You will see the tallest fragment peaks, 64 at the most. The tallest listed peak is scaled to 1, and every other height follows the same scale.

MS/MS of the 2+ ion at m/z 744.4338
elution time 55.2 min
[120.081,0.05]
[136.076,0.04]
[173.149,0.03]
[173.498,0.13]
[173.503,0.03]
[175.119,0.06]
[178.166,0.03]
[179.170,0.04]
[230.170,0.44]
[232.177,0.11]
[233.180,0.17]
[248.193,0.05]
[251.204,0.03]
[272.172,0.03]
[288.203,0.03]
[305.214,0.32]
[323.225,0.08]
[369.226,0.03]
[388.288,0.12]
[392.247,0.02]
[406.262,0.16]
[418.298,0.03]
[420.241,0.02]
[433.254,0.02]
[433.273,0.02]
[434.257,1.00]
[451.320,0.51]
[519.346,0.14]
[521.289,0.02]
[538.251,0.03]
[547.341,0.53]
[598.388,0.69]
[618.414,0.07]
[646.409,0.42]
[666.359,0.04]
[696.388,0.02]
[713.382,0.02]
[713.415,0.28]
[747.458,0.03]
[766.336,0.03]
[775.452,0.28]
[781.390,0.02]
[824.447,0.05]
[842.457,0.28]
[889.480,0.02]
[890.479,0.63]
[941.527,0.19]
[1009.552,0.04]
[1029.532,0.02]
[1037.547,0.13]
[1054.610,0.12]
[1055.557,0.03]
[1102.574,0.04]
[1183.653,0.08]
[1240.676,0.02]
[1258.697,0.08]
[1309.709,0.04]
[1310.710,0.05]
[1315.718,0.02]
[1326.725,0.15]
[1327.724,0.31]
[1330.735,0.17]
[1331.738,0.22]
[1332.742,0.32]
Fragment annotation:
immonium F: 120.081
cleaved tag: 305.214
a1: 406.262
b1: 434.257
y1: 451.320
a2: 519.346
b2: 547.341
y2: 598.388
a3: 618.414
b3: 646.409
y3-NH3: 696.388
y3: 713.415
a4: 747.458
b4: 775.452
y4-H2O: 824.447
y4: 842.457
b5: 890.479
y5: 941.527
a6: 1009.552
b6: 1037.547
y6: 1054.610
Peptide matches:
1. [TMTpro]-EIVEDFK[TMTpro] (0.99)
PTMs: a TMTpro tag on the N-terminus and a TMTpro tag on K7; Formula: C56[13C]14H112N10[15N]4O20; Intensity explained: 64%; Cleavages seen: 6 of 6; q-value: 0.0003; Residues whose order the peaks leave open: none

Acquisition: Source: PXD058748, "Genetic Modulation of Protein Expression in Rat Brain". Sample: Rattus norvegicus. Sample details: material: whole brain. Proteolysis: trypsin. Setup: Orbitrap Fusion, HCD.